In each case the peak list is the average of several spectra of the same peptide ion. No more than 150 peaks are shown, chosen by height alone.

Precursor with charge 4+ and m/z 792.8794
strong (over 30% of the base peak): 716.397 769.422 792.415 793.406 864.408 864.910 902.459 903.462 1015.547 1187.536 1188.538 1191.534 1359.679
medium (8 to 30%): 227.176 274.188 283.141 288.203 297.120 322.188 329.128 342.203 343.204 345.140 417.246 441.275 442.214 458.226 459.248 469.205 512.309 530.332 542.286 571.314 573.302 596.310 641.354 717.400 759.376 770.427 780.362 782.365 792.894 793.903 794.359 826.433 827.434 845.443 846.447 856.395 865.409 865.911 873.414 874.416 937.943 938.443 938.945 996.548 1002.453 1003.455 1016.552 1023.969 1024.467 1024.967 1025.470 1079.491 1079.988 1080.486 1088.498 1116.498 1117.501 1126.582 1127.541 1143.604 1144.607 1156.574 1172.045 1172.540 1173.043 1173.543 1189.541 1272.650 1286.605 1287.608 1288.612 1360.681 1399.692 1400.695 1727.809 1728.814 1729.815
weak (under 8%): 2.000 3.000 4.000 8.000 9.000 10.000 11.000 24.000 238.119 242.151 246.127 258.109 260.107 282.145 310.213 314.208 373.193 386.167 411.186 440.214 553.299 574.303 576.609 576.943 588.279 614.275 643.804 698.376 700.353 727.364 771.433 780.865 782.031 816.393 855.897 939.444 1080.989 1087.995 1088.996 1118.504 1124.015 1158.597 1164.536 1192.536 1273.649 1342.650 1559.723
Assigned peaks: 322.188 = y2, 459.248 = y3, 596.310 = y4, 759.376 = y5, 873.414 = y6, 1002.453 = y7, 1116.498 = y8, 1187.536 = y9, 1286.605 = y10, 643.804 = y10 2+, 1399.692 = y11, 700.353 = y11 2+, 1559.723 = y12, 780.362 = y12 2+, 1727.809 = y14, 864.408 = y14 2+, 576.609 = y14 3+, 937.943 = y15 2+, 1023.969 = y17 2+, 1087.995 = y18 2+, 1172.045 = y20 2+, 342.203 = b3, 441.275 = b4, 512.309 = b5, 641.354 = b6, 698.376 = b7, 826.433 = b8, 856.395 = y6-NH3, 855.897 = y14-NH3 2+, 1079.491 = y18-NH3 2+, 314.208 = a3, 258.109 = internal AEG, 283.141 = internal GQP, 329.128 = internal PAC(+57.02), 373.193 = internal C(+57.02)LV, 386.167 = internal AEGQ, 442.214 = internal PAC(+57.02)L, 469.205 = internal PAQGD, 343.204 = b3 13C, 576.943 = y14 3+ 13C, 780.865 = y12 2+ 13C, 827.434 = b8 13C, 864.910 = y14 2+ 13C, 865.409 = y14 2+ 13C2, 865.911 = y14 2+ 13C3, 874.416 = y6 13C, 938.443 = y15 2+ 13C, 938.945 = y15 2+ 13C2, 939.444 = y15 2+ 13C3, 1003.455 = y7 13C, 1024.467 = y17 2+ 13C, 1024.967 = y17 2+ 13C2, 1025.470 = y17 2+ 13C3, 1079.988 = y18-NH3 2+ 13C, 1080.486 = y18-NH3 2+ 13C2, 1080.989 = y18-NH3 2+ 13C3, 1088.498 = y18 2+ 13C, 1088.996 = y18 2+ 13C2, 1117.501 = y8 13C, 1118.504 = y8 13C2, 1172.540 = y20 2+ 13C, 1173.043 = y20 2+ 13C2, 1173.543 = y20 2+ 13C3, 1188.538 = y9 13C, 1189.541 = y9 13C2, 1287.608 = y10 13C, 1288.612 = y10 13C2, 1400.695 = y11 13C, 1728.814 = y14 13C, 1729.815 = y14 13C2
Candidate peptides: {"LVEVAEGQPAQGDFPAC(+57.02)LVANENYHHFR": "very strong, 99%"}
PTMs: carbamidomethylation on C17; Molecular formula: C140H206N40O43S; Cleavages seen: 21 of 27; Taxon: Escherichia coli

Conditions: Species: Escherichia coli. Peptides were fragmented with HCD.